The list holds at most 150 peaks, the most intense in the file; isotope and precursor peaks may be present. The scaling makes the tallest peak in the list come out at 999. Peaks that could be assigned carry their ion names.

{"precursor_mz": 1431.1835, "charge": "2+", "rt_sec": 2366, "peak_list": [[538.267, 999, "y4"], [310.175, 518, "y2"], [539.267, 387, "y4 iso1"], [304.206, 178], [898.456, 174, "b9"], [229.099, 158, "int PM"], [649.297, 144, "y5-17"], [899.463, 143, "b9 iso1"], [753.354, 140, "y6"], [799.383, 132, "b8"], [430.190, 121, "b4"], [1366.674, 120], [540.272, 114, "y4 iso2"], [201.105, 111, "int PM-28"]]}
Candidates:
#1 KADDGQALVFC[Carbamidomethyl]QYGTGGNILSQPMYK (uncertain)
Observed mass: 2860.352 Da

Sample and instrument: Sample organism: Hemiscolopendra marginata. Recorded for this sample: material: whole venom; treatment: spiked with E. coli protein standards. Digested with trypsin. Recorded on Q Exactive.